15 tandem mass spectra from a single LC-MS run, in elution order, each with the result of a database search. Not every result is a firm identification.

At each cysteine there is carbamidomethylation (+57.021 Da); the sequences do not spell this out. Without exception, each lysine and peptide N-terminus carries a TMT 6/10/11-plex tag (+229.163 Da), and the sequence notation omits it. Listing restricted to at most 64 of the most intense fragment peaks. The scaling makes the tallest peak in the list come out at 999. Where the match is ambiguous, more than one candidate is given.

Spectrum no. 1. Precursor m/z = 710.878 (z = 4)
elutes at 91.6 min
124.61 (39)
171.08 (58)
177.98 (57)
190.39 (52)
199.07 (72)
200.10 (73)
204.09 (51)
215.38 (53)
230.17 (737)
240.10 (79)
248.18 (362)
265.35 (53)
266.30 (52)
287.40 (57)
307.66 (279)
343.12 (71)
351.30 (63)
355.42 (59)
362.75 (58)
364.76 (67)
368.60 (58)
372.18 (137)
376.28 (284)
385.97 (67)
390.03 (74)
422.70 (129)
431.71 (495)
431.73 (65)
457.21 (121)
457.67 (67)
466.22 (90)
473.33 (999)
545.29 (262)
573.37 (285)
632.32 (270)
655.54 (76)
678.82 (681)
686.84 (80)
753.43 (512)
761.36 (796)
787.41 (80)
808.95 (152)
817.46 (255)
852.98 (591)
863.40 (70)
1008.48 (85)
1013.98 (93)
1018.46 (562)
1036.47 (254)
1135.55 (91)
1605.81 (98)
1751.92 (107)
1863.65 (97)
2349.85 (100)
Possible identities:
  SNNSETSSVAQSGSESKVEPK with an M+1 precursor - firm, 99%
Mods: only the fixed ones; Chemical formula: C109[13C]12H202N29[15N]3O45; Calculated monoisotopic mass: 2838.4815 Da; Bonds covered: 10 of 20; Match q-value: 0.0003
Peak identities: y2 473.33, b5 761.36, intact tag 230.17, y12^2 852.98, b8-H2O 1018.46, y10^2 753.43, y6^2 573.37, y1 376.28, b4 632.32, b3 545.29, y11^2 817.46, b8 1036.47, y11-NH3^2 808.95, b9 1135.55, a8 1008.48, AQ internal 200.10

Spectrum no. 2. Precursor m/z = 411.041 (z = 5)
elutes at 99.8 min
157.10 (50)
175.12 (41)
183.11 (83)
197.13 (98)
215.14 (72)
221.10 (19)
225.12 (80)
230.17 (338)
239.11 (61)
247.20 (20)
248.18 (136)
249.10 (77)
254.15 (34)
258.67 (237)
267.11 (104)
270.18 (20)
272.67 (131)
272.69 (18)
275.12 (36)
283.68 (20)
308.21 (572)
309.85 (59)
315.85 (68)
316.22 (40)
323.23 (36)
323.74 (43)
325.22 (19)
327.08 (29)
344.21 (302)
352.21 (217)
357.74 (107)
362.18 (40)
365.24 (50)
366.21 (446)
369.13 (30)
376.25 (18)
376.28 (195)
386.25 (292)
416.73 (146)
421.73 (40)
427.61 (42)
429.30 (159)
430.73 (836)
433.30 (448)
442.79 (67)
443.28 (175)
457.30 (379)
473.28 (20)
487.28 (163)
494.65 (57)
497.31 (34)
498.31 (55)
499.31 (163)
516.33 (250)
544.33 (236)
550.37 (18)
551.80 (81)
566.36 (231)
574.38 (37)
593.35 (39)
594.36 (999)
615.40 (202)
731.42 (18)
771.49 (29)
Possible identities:
  NLHHELELGVVM[Oxidation]GK with an M+1 precursor - good, 90%
Mods: oxidation on M12; Chemical formula: C85[13C]8H154N22[15N]2O25S; Calculated monoisotopic mass: 2049.1447 Da; Bonds covered: 9 of 13; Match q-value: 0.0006
Peak identities: b3 594.36, b5^2 430.73, y2 433.30, b4^2 366.21, b2 457.30, intact tag 230.17, b1 344.21, y3-CH4SO 516.33, a3 566.36, y4-CH4SO 615.40, y1 376.28, b6^2 487.28, a2 429.30, HE internal 267.11, b7^2 551.80, HE-H2O internal 249.10, HE-CO internal 239.11, GV internal 157.10, a1 316.22, b5-H2O^2 421.73, HH internal 275.12, y6-CH4SO 771.49, LGV internal 270.18, b4 731.42

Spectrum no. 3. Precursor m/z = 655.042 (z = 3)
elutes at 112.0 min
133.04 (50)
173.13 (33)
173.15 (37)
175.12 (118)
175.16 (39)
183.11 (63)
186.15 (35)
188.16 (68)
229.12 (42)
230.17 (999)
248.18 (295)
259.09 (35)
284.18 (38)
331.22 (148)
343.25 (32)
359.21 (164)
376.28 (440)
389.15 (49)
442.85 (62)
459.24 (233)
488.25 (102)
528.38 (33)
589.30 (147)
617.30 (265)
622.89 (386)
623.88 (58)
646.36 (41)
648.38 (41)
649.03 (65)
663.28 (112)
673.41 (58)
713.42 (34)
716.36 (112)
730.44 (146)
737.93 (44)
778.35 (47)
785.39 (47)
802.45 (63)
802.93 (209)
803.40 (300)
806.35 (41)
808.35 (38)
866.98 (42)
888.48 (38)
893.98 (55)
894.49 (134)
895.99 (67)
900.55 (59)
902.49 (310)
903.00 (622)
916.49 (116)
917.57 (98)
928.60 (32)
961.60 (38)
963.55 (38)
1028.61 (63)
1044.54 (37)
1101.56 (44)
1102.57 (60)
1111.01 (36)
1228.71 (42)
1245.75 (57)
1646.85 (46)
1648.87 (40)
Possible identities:
  EEEVSLQGINTRK with an M+2 precursor - firm, 99%
Mods: only the fixed ones; Chemical formula: C78[13C]8H147N21[15N]2O28; Calculated monoisotopic mass: 1960.0995 Da; Bonds covered: 9 of 12; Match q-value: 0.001
Peak identities: intact tag 230.17, y1 376.28, b5 803.40, b3 617.30, b1 359.21, a1 331.22, a3 589.30, y4-NH3 730.44, b6 916.49, b4 716.36, b2 488.25, y6 917.57, y7-NH3 1028.61, b8 13C 1102.57, y6-NH3 900.55, y9 1245.75, b5-H2O 785.39, b8 1101.56, y9-NH3 1228.71, a6 888.48, b7 1044.54

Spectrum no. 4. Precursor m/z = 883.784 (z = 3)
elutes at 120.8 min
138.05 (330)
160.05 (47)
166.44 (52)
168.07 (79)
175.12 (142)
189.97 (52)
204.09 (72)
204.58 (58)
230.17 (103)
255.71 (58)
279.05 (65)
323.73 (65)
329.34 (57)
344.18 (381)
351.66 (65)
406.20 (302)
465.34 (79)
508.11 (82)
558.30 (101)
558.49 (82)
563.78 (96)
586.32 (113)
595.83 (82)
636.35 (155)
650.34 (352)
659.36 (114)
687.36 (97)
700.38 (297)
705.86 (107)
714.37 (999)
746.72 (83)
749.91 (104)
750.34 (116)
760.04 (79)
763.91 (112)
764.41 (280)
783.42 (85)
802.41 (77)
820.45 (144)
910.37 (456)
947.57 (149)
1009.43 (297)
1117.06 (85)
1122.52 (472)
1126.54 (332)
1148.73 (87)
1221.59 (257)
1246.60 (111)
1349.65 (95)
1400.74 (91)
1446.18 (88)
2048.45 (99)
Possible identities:
  GERDILSNGQQVLVCSQEGSSR with an M+1 precursor - firm, 99%
Mods: only the fixed ones; Chemical formula: C104[13C]4H183N34[15N]O40S; Calculated monoisotopic mass: 2647.3187 Da; Bonds covered: 10 of 21; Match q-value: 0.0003
Peak identities: b11^2 714.37, y10 1122.52, y8 910.37, b4^2 344.18, b10^2 650.34, y4 406.20, y9 1009.43, b12^2 13C 764.41, y11 1221.59, b13^2 820.45, y1 175.12, y7 750.34, b9^2 586.32, b12^2 763.91, b11-NH3^2 705.86, intact tag 230.17, b4 687.36, y12 1349.65, b5-NH3 783.42

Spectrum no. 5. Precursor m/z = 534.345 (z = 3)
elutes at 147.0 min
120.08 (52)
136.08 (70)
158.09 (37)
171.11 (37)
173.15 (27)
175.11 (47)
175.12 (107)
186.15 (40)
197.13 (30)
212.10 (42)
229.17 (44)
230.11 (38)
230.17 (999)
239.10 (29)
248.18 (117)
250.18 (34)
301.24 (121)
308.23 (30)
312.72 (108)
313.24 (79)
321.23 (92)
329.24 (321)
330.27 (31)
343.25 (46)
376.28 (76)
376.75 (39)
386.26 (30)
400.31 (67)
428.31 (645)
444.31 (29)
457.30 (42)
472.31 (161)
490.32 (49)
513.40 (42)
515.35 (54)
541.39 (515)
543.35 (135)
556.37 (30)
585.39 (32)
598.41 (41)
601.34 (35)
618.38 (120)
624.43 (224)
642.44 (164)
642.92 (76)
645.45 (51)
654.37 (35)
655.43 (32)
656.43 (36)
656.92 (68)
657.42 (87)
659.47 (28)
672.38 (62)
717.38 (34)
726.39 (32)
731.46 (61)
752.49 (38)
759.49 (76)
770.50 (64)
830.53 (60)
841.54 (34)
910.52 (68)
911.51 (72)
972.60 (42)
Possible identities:
  VVLTQANKLGV with an M+1 precursor - firm, 99%
Mods: only the fixed ones; Chemical formula: C67[13C]8H132N16[15N]2O19; Calculated monoisotopic mass: 1599.0125 Da; Bonds covered: 9 of 10; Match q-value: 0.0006
Peak identities: intact tag 230.17, b2 428.31, b3 541.39, b1 329.24, b4-H2O 624.43, b4 642.44, NK internal 472.31, ANK internal 543.35, a1 301.24, b8^2 13C 657.42, y5 759.49, b8^2 656.92, a2 400.31, b5 770.50, y6 830.53, y4 645.45, y2 175.11, TQ-H2O internal 212.10, a3 513.40, TQ internal 230.11, b5-H2O 752.49, LG internal 171.11, ANKL internal 656.43, b6 841.54, NKL internal 585.39, NK-CO internal 444.31

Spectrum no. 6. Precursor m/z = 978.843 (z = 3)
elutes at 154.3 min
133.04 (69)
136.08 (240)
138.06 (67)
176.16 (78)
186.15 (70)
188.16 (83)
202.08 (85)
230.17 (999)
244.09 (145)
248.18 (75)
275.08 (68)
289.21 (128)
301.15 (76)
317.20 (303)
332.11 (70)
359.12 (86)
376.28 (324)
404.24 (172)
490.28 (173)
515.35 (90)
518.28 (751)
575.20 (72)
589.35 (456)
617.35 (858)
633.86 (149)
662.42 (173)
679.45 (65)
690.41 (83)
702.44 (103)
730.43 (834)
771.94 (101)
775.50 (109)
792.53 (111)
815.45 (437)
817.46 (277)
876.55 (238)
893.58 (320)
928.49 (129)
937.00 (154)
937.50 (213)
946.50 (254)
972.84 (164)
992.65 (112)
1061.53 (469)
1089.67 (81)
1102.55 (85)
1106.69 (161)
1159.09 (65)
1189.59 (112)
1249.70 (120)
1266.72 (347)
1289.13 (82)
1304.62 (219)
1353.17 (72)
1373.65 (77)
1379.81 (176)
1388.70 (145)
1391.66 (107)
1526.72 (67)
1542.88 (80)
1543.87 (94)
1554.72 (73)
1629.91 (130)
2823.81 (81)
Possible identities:
  SSNVLSEDQDSYLCNVTLFRK with an M+1 precursor - firm, 99%
Mods: only the fixed ones; Chemical formula: C121[13C]8H207N31[15N]2O42S; Calculated monoisotopic mass: 2932.5006 Da; Bonds covered: 19 of 20; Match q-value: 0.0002
Peak identities: intact tag 230.17, b4 617.35, b5 730.43, b3 518.28, b8 1061.53, a4 589.35, y11^2 815.45, y8 1266.72, y1 376.28, y5 893.58, b1 317.20, b6 817.46, b7 946.50, immonium Y 136.08, y5-NH3 876.55, b10 1304.62, y13^2 13C 937.50, y9 1379.81, y3-NH3 662.42, a3 490.28, b2 404.24, parent-NH3^3 972.84, y7 1106.69, y13^2 937.00, y8^2 633.86, DQ internal 244.09, y11 1629.91, b7-H2O 928.49, a1 289.21, y8-NH3 1249.70, y6 992.65, b9 1189.59, y4 792.53, y4-NH3 775.50, b11 1391.66, a5 702.44, y10^2 771.94, y10 13C 1543.87, y2-NH3 515.35, DQD internal 359.12, y16^2 1102.55, SN internal 202.08, y9^2 690.41, y7-NH3 1089.67, y10 1542.88, b11-H2O 1373.65, SNV internal 301.15, b12 1554.72, SED internal 332.11, immonium C(cam) 133.04, CN internal 275.08, a12 1526.72, y17^2 1159.09, y3 679.45

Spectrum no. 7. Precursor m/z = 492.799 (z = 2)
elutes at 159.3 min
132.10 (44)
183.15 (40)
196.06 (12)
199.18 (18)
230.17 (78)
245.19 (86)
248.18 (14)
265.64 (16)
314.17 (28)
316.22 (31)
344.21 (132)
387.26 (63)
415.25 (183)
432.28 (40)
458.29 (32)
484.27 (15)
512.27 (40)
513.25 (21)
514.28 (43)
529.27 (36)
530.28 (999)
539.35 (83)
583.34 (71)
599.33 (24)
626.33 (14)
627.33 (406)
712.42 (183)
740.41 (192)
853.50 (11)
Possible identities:
  NADPILI - firm, 99%
Mods: only the fixed ones; Chemical formula: C42[13C]4H78N9[15N]O13; Calculated monoisotopic mass: 983.5854 Da; Bonds covered: 6 of 6; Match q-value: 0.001
Peak identities: b3 530.28, b4 627.33, b5 740.41, a5 712.42, b2 415.25, b1 344.21, y2 245.19, intact tag 230.17, a2 387.26, y1 132.10, b3-H2O 512.27, a1 316.22, a4 599.33, b3-NH3 513.25, b6 853.50

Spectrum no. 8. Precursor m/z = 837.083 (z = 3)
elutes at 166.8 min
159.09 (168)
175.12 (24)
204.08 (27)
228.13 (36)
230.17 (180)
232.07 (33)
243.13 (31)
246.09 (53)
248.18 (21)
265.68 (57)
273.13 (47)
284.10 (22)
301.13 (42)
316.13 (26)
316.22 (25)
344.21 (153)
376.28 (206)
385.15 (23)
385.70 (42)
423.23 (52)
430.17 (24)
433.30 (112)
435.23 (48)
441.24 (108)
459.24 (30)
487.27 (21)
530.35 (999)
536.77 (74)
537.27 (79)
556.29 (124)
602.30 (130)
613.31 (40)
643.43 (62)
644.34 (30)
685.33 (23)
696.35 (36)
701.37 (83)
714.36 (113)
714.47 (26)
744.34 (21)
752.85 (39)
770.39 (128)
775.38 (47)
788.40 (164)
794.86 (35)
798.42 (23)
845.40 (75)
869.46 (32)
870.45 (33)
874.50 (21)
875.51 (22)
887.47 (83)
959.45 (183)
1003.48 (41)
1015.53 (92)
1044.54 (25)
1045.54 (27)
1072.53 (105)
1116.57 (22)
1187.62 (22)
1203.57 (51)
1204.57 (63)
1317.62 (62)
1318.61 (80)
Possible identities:
  QEDVSVQLEALDIM[Oxidation]ADMLSR with an M+1 precursor - speculative, 35%
  QEDVSVQLEALDIMADM[Oxidation]LSR with an M+1 precursor - speculative, 30%
  QEDVSVQ[Deamidated]LEALDIM[Oxidation]ADMLSR - speculative, 5%
  something else - speculative, 30%
Peak identities (first sequence): intact tag 230.17, b5 788.40, b3 602.30, b5-H2O 770.39, b7 1015.53, b6 887.47, b4 701.37, y7-CH4SO 775.38, b6-H2O 869.46, y1 175.12, y11-CH4SO 1187.62, y10-CH4SO 1116.57, b2 487.27

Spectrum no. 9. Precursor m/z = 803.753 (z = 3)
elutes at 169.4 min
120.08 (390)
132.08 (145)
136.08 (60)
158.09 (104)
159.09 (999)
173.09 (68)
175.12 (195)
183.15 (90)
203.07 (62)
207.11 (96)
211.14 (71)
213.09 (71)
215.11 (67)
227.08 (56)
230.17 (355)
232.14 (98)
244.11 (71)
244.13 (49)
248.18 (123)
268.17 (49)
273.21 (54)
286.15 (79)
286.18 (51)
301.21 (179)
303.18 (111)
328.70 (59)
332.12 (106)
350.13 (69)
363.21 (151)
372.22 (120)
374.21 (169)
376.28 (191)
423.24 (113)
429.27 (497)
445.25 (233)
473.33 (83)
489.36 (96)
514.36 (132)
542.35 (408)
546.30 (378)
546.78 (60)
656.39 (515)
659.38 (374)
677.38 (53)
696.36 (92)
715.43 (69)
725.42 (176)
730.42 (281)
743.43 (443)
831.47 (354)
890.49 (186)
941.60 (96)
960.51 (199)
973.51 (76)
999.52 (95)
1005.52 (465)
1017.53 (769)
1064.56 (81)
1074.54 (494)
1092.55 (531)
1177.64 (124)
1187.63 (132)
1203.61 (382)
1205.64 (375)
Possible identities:
  AQINSFDSLWGETALTAAAGR with an M+1 precursor - firm, 99%
Mods: only the fixed ones; Chemical formula: C103[13C]4H167N28[15N]O34; Calculated monoisotopic mass: 2407.2335 Da; Bonds covered: 20 of 20; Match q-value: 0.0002
Peak identities: immonium W 159.09, y11 1017.53, b8 1092.55, b4 656.39, b2 429.27, b8-H2O 1074.54, b7 1005.52, b5 743.43, b3 542.35, immonium F 120.08, y12 1203.61, y6 546.30, b9 1205.64, y7 659.38, intact tag 230.17, y9 831.47, y8 730.42, y5 445.25, y10 960.51, y1 175.12, b6 890.49, b1 301.21, b5-H2O 725.42, y4 374.21, b9-H2O 1187.63, a3 514.36, a9 1177.64, y3 303.18, SFD-H2O internal 332.12, y1-NH3 158.09, y2 232.14, y11-H2O 999.52, a8 1064.56, y3-NH3 286.15, WG internal 244.11, a5 715.43, SFD internal 350.13, TA internal 173.09, y2-NH3 215.11, DS internal 203.07, a1 273.21, TAL internal 286.18, TAA internal 244.13, TAL-H2O internal 268.17

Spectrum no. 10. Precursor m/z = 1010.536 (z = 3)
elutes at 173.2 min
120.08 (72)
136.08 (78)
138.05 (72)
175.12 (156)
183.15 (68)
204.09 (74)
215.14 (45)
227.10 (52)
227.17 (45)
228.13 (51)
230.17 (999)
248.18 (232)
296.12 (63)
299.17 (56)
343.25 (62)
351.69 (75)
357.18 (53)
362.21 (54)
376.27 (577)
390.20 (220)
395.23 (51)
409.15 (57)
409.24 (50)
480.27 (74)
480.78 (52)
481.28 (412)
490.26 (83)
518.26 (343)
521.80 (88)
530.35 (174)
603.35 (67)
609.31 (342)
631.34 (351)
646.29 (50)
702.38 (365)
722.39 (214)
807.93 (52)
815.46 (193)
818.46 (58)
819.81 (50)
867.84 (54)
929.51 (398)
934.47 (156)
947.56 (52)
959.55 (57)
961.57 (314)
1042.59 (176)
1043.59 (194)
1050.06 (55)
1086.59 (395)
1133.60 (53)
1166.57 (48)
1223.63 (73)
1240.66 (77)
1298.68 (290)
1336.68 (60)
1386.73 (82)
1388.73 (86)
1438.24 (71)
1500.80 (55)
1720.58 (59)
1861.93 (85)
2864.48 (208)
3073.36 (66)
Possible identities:
  CQIALNILEEN[Deamidated]LFYDSGIGRDK with an M+2 precursor - good, 85%
  something else - speculative, 15%
Mods: deamidation on N11; Chemical formula: C128[13C]8H217N31[15N]2O42S; Calculated monoisotopic mass: 3026.5789 Da; Bonds covered: 11 of 21
Peak identities: intact tag 230.17, y1 376.27, y7^2 481.28, b6 929.51, b4 702.38, b3 631.34, b2 518.26, y7 961.57, b1 390.20, b7 13C 1043.59, b5 815.46, b7 1042.59, a2 490.26, y10 1386.73, immonium Y 136.08, immonium F 120.08, a3 603.35, ALN internal 299.17, y16^2 1050.06, a1 362.21, y12^2 807.93, LN internal 228.13, IL internal 227.17

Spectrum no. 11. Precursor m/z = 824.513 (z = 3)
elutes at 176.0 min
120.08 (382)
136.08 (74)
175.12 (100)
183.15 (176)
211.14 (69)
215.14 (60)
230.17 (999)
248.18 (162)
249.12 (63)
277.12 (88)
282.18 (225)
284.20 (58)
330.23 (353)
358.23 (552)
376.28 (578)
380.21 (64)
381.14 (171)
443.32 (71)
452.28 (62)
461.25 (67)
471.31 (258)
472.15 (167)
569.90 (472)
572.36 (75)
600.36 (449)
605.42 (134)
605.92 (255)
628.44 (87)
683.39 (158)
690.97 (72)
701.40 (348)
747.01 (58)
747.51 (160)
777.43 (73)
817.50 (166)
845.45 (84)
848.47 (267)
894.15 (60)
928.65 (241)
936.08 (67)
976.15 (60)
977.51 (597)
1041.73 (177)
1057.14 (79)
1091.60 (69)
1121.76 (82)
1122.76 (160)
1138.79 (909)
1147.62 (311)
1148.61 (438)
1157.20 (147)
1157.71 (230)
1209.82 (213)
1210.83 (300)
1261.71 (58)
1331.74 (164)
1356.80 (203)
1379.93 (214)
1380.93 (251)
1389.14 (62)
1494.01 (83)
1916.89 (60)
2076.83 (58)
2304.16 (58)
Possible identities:
  QLETFELGLAPIAVILRK with an M+2 precursor - firm, 99%
Mods: only the fixed ones; Chemical formula: C110[13C]8H199N25[15N]2O29; Calculated monoisotopic mass: 2468.5136 Da; Bonds covered: 13 of 17; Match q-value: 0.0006
Peak identities: intact tag 230.17, y8 1138.79, b6 977.51, y1 376.28, b1 358.23, y8^2 569.90, b3 600.36, immonium F 120.08, a1 330.23, b4 701.40, b8 1147.62, y9 13C 1210.83, b5 848.47, b2 471.31, y9^2 13C 605.92, y11 13C 1380.93, y6 928.65, LAP internal 282.18, y11 1379.93, y9 1209.82, y7 1041.73, PI-CO internal 183.15, b10 1331.74, y12^2 13C 747.51, y8-NH3 13C 1122.76, b4-H2O 683.39, y9^2 605.42, FE internal 277.12, y3-NH3 628.44, y8-NH3 1121.76, a3 572.36, a2 443.32, PI internal 211.14, TF internal 249.12, y12^2 747.01, LGL internal 284.20

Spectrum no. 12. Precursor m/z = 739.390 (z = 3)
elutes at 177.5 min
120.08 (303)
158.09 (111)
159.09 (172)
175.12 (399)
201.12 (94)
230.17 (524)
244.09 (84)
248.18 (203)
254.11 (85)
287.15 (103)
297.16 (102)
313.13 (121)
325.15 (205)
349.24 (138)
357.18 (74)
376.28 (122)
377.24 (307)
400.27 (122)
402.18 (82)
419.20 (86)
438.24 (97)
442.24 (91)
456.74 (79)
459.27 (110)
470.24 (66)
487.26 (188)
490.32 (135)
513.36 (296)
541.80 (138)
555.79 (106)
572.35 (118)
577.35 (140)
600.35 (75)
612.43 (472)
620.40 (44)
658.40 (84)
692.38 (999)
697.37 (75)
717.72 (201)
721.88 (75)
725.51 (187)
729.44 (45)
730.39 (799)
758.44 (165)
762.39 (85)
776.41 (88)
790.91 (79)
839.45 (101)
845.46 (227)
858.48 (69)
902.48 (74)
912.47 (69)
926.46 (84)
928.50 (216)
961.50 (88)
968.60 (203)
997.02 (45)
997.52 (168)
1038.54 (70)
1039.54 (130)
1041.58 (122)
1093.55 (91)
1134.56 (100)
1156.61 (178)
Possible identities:
  FLSDFRDLM[Oxidation]SWINGIR with an M+1 precursor - firm, 99%
Mods: oxidation on M9; Chemical formula: C98[13C]4H156N25[15N]O27S; Calculated monoisotopic mass: 2214.1458 Da; Bonds covered: 11 of 15; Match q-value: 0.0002
Peak identities: b4 692.38, y12-CH4SO^2 730.39, intact tag 230.17, y1 175.12, b1 377.24, immonium F 120.08, y7 845.46, y8-CH4SO 928.50, parent-CH4SO^3 717.72, y10-CH4SO 1156.61, immonium W 159.09, y6 758.44, b3 577.35, a1 349.24, b2 490.32, y9-CH4SO 1041.58, y5 572.35, y1-NH3 158.09, y4 459.27, b7^2 555.79, b5 839.45, y4-NH3 442.24, b7-NH3 1093.55, DFR internal 419.20, y12^2 762.39

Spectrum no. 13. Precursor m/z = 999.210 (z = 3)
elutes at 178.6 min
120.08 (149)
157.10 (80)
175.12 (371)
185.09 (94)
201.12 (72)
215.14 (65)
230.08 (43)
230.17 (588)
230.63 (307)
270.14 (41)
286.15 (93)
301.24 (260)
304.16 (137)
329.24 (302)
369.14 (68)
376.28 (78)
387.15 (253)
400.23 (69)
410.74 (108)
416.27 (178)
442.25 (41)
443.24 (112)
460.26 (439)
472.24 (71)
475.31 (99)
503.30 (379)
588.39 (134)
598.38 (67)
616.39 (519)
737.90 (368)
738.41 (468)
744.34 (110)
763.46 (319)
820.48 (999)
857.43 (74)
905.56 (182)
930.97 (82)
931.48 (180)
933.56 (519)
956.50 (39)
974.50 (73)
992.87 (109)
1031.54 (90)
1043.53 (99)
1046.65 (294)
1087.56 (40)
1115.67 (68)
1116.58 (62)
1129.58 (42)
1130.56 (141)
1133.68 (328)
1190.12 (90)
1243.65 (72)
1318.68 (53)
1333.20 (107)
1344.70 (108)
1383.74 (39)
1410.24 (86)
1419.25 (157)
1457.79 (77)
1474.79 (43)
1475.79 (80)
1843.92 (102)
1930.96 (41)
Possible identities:
  VSSLFGILSPSSDLTLSSVLWDRER with an M+2 precursor - firm, 99%
Mods: only the fixed ones; Chemical formula: C131[13C]4H218N33[15N]O42; Calculated monoisotopic mass: 2992.6072 Da; Bonds covered: 13 of 24; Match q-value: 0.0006
Peak identities: b6 820.48, intact tag 230.17, b4 616.39, b7 933.56, y12^2 13C 738.41, y3 460.26, b3 503.30, y1 175.12, y12^2 737.90, b9 1133.68, b5 763.46, y3^2 230.63, b1 329.24, b8 1046.65, a1 301.24, PSSD internal 387.15, a7 905.56, y16^2 13C 931.48, b2 416.27, immonium F 120.08, y9-NH3 1130.56, y2 304.16, a4 588.39, y3-NH3 443.24, y5-NH3 744.34, parent-NH3^3 992.87, y11-NH3 1344.70, y24^2 1333.20, y16-NH3 1843.92, y8-NH3 1043.53, a3 475.31, SP internal 185.09, y2-H2O 286.15, y16^2 930.97, SP-CO internal 157.10, y12-NH3 1457.79, y6-NH3 857.43, y17^2 974.50, SL internal 201.12, y10-NH3 1243.65, b9-H2O 1115.67, b4-H2O 598.38, LT internal 215.14, y9-H2O 1129.58, y3-H2O 442.25, y17-NH3 1930.96, y7-NH3 956.50

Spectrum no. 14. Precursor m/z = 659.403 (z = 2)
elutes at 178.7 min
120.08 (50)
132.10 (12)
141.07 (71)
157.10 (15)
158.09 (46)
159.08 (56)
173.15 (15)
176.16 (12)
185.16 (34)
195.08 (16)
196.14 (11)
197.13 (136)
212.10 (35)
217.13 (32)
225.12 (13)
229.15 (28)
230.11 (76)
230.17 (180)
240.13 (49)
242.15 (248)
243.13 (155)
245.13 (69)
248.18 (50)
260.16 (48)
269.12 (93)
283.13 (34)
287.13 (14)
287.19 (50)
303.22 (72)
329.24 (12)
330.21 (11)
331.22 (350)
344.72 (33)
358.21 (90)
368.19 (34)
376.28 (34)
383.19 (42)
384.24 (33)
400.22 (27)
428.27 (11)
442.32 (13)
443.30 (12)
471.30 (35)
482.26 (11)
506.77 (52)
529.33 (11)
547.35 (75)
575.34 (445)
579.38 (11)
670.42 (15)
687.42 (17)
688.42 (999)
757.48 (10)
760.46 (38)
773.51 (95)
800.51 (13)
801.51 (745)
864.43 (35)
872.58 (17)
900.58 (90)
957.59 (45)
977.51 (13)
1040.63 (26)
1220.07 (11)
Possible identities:
  TPFLLVGTQI - firm, 99%
Mods: only the fixed ones; Chemical formula: C60[13C]4H105N12[15N]O16; Calculated monoisotopic mass: 1316.7907 Da; Bonds covered: 9 of 9; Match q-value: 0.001
Peak identities: b4 688.42, b5 801.51, b3 575.34, b1 331.22, y2-H2O 242.15, intact tag 230.17, y2-NH3 243.13, a5 773.51, GTQ-H2O internal 269.12, PFL internal 358.21, b6 900.58, TQ internal 230.11, a3 547.35, a1 303.22, GT-H2O internal 141.07, PF internal 245.13, GT internal 159.08, immonium F 120.08, y2 260.16, b7 957.59, PFLL internal 471.30, TQ-H2O internal 212.10, PF-CO internal 217.13, y4-H2O 400.22, b8-H2O 1040.63, a6 872.58, VG internal 157.10, b4-H2O 670.42, GTQ internal 287.13, y1 132.10, b2 428.27

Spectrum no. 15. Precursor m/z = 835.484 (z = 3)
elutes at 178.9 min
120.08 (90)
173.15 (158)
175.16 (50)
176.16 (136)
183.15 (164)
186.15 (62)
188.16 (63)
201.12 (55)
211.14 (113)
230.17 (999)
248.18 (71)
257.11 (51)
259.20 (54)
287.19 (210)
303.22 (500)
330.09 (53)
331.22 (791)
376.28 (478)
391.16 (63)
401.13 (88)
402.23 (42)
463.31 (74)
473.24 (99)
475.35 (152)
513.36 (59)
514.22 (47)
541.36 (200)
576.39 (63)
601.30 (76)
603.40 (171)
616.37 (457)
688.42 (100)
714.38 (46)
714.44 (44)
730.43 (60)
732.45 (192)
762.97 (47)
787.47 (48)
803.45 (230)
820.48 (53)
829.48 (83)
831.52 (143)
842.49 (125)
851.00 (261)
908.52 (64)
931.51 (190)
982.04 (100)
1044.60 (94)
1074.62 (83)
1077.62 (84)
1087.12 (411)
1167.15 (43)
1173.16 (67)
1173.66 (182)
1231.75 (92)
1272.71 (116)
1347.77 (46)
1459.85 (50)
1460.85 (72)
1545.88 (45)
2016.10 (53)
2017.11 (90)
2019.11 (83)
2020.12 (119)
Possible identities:
  TPLFDQIIDMLRVEQVK with an M+1 precursor - firm, 99%
Mods: only the fixed ones; Chemical formula: C108[13C]8H193N25[15N]2O31S; Calculated monoisotopic mass: 2502.4286 Da; Bonds covered: 12 of 16; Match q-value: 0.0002
Peak identities: intact tag 230.17, b1 331.22, a1 303.22, y1 376.28, y8^2 616.37, y16^2 1087.12, y12^2 851.00, b5 803.45, b3 541.36, y4 732.45, b6 931.51, y3 603.40, PL-CO internal 183.15, y2 475.35, y5 831.52, y12-NH3^2 842.49, b9 1272.71, PL internal 211.14, y14^2 982.04, b4 688.42, PLFD internal 473.24, b7 1044.60, y8 1231.75, immonium F 120.08, PLFDQ internal 601.30, y10 13C 1460.85, y13^2 908.52, FDQ internal 391.16, y10^2 730.43, a3 513.36, y10 1459.85, PLFDQI internal 714.38, y4-H2O 714.44

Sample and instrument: Sample: Homo sapiens. The proteins were cleaved with trypsin. Fragmentation was carried out by HCD, with Q Exactive as the instrument.